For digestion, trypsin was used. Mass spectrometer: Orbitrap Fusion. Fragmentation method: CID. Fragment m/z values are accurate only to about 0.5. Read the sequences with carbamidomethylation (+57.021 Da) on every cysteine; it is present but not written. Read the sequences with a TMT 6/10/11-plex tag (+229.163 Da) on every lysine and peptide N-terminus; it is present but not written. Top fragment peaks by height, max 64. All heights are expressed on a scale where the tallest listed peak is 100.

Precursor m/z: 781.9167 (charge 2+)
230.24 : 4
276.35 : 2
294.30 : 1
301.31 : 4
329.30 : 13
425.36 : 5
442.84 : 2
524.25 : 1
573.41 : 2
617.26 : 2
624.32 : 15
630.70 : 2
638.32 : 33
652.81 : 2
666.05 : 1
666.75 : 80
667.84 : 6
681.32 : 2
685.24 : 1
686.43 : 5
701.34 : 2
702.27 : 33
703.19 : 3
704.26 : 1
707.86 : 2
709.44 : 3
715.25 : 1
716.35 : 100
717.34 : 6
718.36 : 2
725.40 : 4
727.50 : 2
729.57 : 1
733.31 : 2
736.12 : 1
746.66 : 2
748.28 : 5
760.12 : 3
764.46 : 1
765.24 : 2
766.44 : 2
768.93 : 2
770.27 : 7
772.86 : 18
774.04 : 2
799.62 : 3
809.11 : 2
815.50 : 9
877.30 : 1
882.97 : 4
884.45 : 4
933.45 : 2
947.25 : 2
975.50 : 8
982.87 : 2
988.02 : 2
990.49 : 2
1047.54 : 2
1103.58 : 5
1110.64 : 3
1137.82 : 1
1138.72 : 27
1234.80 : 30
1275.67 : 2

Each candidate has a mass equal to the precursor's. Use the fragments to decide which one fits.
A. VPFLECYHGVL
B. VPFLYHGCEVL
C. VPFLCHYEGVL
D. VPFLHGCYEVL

VPFLECYHGVL, labeled A. Totals of matched b and y ions: 17 for A, 9 for B, 12 for C and 9 for D.

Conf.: near certain, 99%
Peak labels:
mz,ion
716.35,b10++
666.75,b9++
638.32,b8++
1234.80,y10
1138.72,b7
772.86,precursor-H2O++
329.30,b1
815.50,b5
975.50,b6
425.36,y4
748.28,y6
686.43,b4
301.31,a1
1110.64,a7
573.41,b3
1275.67,b8